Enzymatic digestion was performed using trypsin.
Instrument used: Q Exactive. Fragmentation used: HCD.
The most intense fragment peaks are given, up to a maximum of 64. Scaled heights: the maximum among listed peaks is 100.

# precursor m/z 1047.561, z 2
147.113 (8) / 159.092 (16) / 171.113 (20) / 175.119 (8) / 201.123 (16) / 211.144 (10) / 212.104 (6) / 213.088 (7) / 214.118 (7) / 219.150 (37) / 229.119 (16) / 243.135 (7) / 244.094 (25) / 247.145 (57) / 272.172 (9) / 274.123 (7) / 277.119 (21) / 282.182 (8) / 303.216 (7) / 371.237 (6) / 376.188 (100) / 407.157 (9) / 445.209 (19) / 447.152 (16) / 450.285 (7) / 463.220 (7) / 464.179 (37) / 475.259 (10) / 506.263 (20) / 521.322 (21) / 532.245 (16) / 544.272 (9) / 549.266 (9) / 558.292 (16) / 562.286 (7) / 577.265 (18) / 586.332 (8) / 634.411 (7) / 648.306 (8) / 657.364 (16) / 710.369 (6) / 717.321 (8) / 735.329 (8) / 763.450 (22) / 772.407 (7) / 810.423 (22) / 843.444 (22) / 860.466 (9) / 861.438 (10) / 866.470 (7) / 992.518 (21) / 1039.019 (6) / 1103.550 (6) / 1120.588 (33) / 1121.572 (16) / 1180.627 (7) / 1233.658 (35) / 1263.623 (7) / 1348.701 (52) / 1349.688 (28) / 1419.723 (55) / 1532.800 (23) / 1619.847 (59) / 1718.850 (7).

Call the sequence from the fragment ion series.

Precursor m/z 1047.561, charge 2+, neutral mass 2093.107 Da.

Starting from water plus a proton (19.018), the y series reads from the C-terminus:
y1 147.113: +128.095 = K
y2 303.216: +156.103 = R
y3 450.285: +147.069 = F
y4 521.322: +71.037 = A
y5 634.411: +113.089 = L/I
y6 763.450: +129.039 = E
y8 992.518: +229.068 = a gap that could be D + N
y9 1120.588: +128.070 = Q
y10 1233.658: +113.070 = L/I
y11 1348.701: +115.043 = D
y12 1419.723: +71.022 = A
y13 1532.800: +113.077 = L/I
y14 1619.847: +87.047 = S
Delta mass, final y ion to intact peptide (MH+): 474.27 = unidentified residues

Take a proton (1.007) as the start and read the b series from the N-terminus:
b2 247.145: +246.138 = a gap that could be F + V
b3 376.188: +129.043 = E
b4 475.259: +99.071 = V
b5 562.286: +87.027 = S
b 861.438: +299.152 = a gap that could be L/I + W

That gives [246.138]EVSLADLQ[229.068]ELAFRK; these steps do not settle the rest. I and L are not distinguished.

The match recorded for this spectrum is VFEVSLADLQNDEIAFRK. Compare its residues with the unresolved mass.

VF accounts for the 246.138 gap (calc. 246.137).
ND accounts for the 229.068 gap (calc. 229.070).
Peptide mass: 2093.079 Da (calculated).

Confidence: 90%
Assigned peaks: y1 at 147.113, internal SL at 201.123, a2 at 219.150, internal EV at 229.119, internal EI at 243.135, b2 at 247.145, internal FE at 277.119, y2 at 303.216, b3 at 376.188, y3 at 450.285, internal FEVS at 463.220, b4 at 475.259, y4 at 521.322, b5-H2O at 544.272, b5 at 562.286, y5 at 634.411, b6-H2O at 657.364, y12(2+) at 710.369, y6 at 763.450, y14(2+) at 810.423, y7-H2O at 860.466, b8 at 861.438, y8 at 992.518, y9-NH3 at 1103.550, y9 at 1120.588, y10 at 1233.658, y11 at 1348.701, y12 at 1419.723, y13 at 1532.800, y14 at 1619.847